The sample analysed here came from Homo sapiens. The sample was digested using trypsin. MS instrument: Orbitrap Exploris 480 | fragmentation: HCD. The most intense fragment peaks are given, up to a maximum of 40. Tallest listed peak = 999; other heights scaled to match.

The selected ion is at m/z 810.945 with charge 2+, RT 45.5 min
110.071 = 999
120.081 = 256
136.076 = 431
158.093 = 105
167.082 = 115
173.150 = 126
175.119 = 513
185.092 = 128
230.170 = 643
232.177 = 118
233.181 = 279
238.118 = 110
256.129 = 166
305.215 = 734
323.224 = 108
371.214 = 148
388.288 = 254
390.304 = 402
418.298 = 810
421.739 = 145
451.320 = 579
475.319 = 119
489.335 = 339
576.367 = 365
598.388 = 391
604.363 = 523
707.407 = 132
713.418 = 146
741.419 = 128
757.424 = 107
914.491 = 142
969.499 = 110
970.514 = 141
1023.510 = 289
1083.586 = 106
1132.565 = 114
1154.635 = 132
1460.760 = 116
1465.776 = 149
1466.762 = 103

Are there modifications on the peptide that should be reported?
Yes. Reportable: a TMTpro tag on the N-terminus and a TMTpro tag on K9.

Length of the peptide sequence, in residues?
Its length is 9 residues.

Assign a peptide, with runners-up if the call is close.
[TMTpro]-LASMSNDFK[TMTpro]
ID confidence: 99%

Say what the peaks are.
y1 = 451.320 | y2 = 598.388 | y3 = 713.418 | y5 = 914.491 | y7 = 1132.565 | b1 = 418.298 | b2 = 489.335 | b3 = 576.367 | b4 = 707.407 | b7 = 1023.510 | a1 = 390.304 | immonium F = 120.081 | intact tag = 305.215